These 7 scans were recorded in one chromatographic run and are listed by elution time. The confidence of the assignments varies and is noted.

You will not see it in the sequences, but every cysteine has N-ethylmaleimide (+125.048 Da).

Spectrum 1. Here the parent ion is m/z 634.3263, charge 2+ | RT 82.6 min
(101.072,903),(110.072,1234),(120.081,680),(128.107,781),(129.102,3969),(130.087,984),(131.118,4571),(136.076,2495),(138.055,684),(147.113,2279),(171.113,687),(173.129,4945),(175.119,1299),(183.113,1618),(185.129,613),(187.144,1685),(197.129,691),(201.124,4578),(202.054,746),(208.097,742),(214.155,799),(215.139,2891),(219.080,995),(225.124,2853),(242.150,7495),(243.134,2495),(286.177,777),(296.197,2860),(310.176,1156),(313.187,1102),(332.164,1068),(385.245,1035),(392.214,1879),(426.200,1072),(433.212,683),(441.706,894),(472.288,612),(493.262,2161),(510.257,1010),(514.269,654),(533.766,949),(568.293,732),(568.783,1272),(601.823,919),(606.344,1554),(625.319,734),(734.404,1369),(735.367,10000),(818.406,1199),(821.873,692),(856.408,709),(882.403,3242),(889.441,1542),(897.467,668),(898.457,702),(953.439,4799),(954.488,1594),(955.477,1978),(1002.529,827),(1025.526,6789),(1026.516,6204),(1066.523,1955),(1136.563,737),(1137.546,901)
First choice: VTIAM(+15.99)PQAEYK as its M+1 isotope
Conf.: very strong
Other contenders: none
Assigned peaks:
mz,ion
147.113,y1 +K
310.176,y2 +Y
510.257,y4 +AE
735.367,y6 +PQ
882.403,y7 +M(+15.99)
441.706,y7^2
953.439,y8 +A
1066.523,y9 +I
533.766,y9^2
201.124,b2 +VT
385.245,b4 +IA
129.102,y1-H2O
130.087,y1-NH3
818.406,y7-CH4SO
889.441,y8-CH4SO
1002.529,y9-CH4SO
183.113,b2-H2O
296.197,b3-H2O
514.269,b5-H2O
173.129,a2
601.823,precursor-CH4SO^2
286.177,internal-TIA
332.164,internal-IAM(+15.99)
426.200,internal-PQAE
433.212,internal-TIAM(+15.99)
101.072,imm. Q
136.076,imm. Y

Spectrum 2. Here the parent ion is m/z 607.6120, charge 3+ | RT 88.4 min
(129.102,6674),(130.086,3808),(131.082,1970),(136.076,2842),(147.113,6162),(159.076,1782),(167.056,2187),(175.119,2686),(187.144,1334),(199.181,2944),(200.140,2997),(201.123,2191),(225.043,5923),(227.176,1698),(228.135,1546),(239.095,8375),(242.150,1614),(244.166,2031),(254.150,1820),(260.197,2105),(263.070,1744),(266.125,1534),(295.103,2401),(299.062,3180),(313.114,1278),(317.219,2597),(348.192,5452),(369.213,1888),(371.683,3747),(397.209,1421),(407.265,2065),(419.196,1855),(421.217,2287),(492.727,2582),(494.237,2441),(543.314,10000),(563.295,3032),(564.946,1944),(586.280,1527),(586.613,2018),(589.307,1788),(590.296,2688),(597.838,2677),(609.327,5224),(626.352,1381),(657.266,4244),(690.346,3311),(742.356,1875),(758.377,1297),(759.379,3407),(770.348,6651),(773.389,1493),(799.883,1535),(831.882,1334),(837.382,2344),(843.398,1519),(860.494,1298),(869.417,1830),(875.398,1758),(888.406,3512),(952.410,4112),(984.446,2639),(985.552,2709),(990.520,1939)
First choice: ASVM(+15.99)HDIVDMM(+31.99)PEGIK
Conf.: weak
Other contenders: ASVM(+15.99)HDIVDM(+31.99)MPEGIK (very weak)
Localization is not certain.
Assigned peaks, taking the likeliest candidate:
mz,ion
147.113,y1 +K
260.197,y2 +I
317.219,y3 +G
543.314,y5 +PE
837.382,y7 +MM(+31.99)
419.196,y7^2
952.410,y8 +D
831.882,y14^2
875.398,y15^2 +S
159.076,b2 +AS
657.266,b6
770.348,b7 +I
869.417,b8 +V
984.446,b9 +D
492.727,b9^2
129.102,y1-H2O
130.086,y1-NH3
799.883,y14-CH4SO^2
843.398,y15-CH4SO^2
131.082,a2
742.356,a7
586.280,precursor-CH4SO^3
397.209,internal-PEGI
586.613,precursor-CH4SO^3+i

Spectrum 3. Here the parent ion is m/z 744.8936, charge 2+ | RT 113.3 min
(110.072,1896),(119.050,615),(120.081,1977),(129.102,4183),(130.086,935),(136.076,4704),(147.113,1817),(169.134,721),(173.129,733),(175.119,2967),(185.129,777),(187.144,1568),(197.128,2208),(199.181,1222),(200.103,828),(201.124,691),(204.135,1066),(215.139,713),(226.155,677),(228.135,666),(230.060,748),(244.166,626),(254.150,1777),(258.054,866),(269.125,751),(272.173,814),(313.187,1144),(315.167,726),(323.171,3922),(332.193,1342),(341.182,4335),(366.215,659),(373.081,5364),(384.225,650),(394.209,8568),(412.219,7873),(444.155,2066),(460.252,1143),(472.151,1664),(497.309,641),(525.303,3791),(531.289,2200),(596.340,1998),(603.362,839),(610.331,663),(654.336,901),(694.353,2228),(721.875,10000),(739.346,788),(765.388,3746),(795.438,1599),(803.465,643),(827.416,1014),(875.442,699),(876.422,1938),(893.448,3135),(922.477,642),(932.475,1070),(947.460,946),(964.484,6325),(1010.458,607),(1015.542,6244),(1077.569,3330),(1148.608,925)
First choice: (+26.02)-LGGSALAQAYAQQGK
Conf.: strong
Other contenders: none
Assigned peaks:
mz,ion
147.113,y1 +K
204.135,y2 +G
332.193,y3 +Q
460.252,y4 +Q
531.289,y5 +A
694.353,y6 +Y
765.388,y7 +A
893.448,y8 +Q
964.484,y9 +A
1077.569,y10 +L
1148.608,y11 +A
197.128,b2 +(+26.02)-LG
254.150,b3 +G
341.182,b4 +S
412.219,b5 +A
525.303,b6 +L
596.340,b7 +A
795.438,b9 +QA
129.102,y1-H2O
130.086,y1-NH3
315.167,y3-NH3
876.422,y8-NH3
947.460,y9-NH3
323.171,b4-H2O
394.209,b5-H2O
169.134,a2
226.155,a3
313.187,a4
384.225,a5
497.309,a6
185.129,internal-AL
200.103,internal-AQ
136.076,imm. Y

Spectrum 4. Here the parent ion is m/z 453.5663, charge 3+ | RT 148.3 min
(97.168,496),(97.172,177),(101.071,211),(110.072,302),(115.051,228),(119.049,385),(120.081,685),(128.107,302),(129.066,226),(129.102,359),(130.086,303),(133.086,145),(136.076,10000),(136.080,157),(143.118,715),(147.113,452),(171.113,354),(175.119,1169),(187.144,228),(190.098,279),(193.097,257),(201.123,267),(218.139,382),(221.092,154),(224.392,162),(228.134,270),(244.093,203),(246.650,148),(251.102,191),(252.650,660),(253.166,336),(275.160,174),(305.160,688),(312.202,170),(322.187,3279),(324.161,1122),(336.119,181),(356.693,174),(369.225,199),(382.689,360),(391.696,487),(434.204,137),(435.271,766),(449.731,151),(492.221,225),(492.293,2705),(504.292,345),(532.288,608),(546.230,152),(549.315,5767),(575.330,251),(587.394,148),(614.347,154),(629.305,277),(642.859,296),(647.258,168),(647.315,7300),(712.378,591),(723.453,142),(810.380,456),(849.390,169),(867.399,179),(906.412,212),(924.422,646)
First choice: (+42.01)-LRGYDYGGIFR
Conf.: moderate
Other contenders: none
Assigned peaks:
mz,ion
175.119,y1 +R
322.187,y2 +F
435.271,y3 +I
218.139,y3^2
492.293,y4 +G
246.650,y4^2
549.315,y5 +G
275.160,y5^2
712.378,y6 +Y
356.693,y6^2
312.202,b2 +(+42.01)-LR
369.225,b3 +G
532.288,b4 +Y
647.315,b5 +D
324.161,b5^2
810.380,b6 +Y
867.399,b7 +G
434.204,b7^2
924.422,b8 +G
305.160,y2-NH3
629.305,b5-H2O
849.390,b7-H2O
906.412,b8-H2O
128.107,a1
504.292,a4
115.051,internal-GG
143.118,internal-GI-CO
171.113,internal-GI
193.097,internal-GY-CO
221.092,internal-GY
228.134,internal-GGI
336.119,internal-GYD
492.221,internal-RGYD
120.081,imm. F
136.076,imm. Y

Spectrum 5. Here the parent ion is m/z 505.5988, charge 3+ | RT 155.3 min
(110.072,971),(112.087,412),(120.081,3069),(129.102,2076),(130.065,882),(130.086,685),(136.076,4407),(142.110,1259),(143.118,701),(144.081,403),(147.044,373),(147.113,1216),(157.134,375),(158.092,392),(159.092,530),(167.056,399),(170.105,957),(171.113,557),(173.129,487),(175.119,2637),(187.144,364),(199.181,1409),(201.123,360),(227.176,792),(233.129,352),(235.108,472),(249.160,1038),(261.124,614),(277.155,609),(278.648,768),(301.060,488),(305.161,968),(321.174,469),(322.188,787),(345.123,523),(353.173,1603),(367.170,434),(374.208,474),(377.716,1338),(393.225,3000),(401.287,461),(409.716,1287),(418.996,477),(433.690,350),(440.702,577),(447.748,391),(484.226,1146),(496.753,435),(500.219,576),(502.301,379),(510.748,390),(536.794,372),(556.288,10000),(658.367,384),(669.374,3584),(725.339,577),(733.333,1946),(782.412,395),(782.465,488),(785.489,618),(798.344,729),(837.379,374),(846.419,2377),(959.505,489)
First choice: (+42.01)-MGNKPYLIYAFR
Conf.: moderate
Other contenders: none
Assigned peaks:
mz,ion
175.119,y1 +R
322.188,y2 +F
393.225,y3 +A
556.288,y4 +Y
278.648,y4^2
669.374,y5 +I
345.123,b3 +(+42.01)-MGN
733.333,b6 +KPY
367.170,b6^2
846.419,b7 +L
959.505,b8 +I
158.092,y1-NH3
305.161,y2-NH3
199.181,internal-LI-CO
227.176,internal-LI
233.129,internal-PY-CO
235.108,internal-YA
249.160,internal-YL-CO
261.124,internal-PY
277.155,internal-YL
374.208,internal-PYL
502.301,internal-KPYL
112.087,imm. R-NH3
120.081,imm. F
136.076,imm. Y

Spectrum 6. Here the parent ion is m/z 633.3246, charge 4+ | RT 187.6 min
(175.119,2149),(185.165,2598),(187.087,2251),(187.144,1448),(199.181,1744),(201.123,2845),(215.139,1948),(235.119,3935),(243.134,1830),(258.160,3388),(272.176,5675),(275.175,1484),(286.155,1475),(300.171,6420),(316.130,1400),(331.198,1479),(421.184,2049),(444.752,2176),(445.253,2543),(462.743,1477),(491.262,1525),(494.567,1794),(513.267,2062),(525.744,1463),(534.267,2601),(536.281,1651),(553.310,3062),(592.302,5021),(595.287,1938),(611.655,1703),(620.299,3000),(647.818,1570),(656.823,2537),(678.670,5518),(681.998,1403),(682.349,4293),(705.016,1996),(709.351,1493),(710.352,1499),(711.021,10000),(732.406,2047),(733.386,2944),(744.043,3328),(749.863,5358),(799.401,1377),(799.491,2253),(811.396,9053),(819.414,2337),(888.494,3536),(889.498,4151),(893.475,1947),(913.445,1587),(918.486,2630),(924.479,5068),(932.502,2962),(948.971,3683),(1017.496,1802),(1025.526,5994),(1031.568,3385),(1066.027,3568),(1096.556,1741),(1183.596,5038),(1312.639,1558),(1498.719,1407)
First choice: IWVPHADLVWESATLEESYRK as its M+1 isotope
Conf.: very strong
Other contenders: none
Assigned peaks:
mz,ion
553.310,y4
682.349,y5 +E
811.396,y6 +E
924.479,y7 +L
462.743,y7^2
1025.526,y8 +T
513.267,y8^2
1096.556,y9 +A
1183.596,y10 +S
592.302,y10^2
1312.639,y11 +E
656.823,y11^2
1498.719,y12 +W
749.863,y12^2
799.401,y13^2 +V
913.445,y15^2 +DL
948.971,y16^2 +A
1017.496,y17^2 +H
678.670,y17^3
1066.027,y18^2 +P
711.021,y18^3
744.043,y19^3 +V
300.171,b2 +IW
819.414,b7
932.502,b8 +L
1031.568,b9 +V
536.281,y4-NH3
647.818,y11-H2O^2
272.176,a2
187.144,internal-TL-CO
215.139,internal-TL
235.119,internal-PH
243.134,internal-LE
258.160,internal-WV-CO
286.155,internal-WV
316.130,internal-WE
421.184,internal-PHAD
534.267,internal-PHADL

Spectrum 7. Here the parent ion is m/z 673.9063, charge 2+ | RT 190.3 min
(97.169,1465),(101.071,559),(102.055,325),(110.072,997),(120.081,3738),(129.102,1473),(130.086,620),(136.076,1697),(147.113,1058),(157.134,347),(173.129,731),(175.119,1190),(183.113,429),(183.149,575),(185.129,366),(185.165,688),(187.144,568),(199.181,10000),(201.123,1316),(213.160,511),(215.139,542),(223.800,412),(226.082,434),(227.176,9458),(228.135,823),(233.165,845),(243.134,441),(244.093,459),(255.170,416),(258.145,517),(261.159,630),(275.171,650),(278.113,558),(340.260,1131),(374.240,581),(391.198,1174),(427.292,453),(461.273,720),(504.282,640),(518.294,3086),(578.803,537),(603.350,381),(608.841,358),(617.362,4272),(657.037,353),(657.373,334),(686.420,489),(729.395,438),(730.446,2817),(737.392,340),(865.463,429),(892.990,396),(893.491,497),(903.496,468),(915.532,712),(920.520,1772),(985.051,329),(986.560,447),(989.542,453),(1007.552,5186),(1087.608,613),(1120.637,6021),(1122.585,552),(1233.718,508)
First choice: IIISW(+3.99)IVGSVQK
Conf.: strong
Other contenders: none
Assigned peaks:
mz,ion
147.113,y1 +K
275.171,y2 +Q
374.240,y3 +V
461.273,y4 +S
518.294,y5 +G
920.520,y8 +W(+3.99)IV
1007.552,y9 +S
504.282,y9^2
1120.637,y10 +I
1233.718,y11 +I
227.176,b2 +II
340.260,b3 +I
427.292,b4 +S
617.362,b5 +W(+3.99)
730.446,b6 +I
129.102,y1-H2O
130.086,y1-NH3
258.145,y2-NH3
903.496,y8-NH3
989.542,y9-H2O
199.181,a2
173.129,internal-IS-CO
183.113,internal-IS-H2O
185.165,internal-IV-CO
201.123,internal-IS
213.160,internal-IV
228.135,internal-VQ
278.113,internal-SW(+3.99)
391.198,internal-ISW(+3.99)
101.071,imm. Q

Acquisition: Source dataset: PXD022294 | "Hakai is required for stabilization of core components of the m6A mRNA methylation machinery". The sample was obtained from Drosophila melanogaster. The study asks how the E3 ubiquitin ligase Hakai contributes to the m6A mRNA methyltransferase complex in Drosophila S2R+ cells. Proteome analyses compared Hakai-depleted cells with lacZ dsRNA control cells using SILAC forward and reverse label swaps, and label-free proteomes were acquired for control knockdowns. Conditions of this sample: strain: S2R+; material: cells; genotype: control knockdown (lacZ dsRNA). Enzymatic digestion was performed using trypsin. Spectra from Q Exactive Plus, fragmentation method HCD.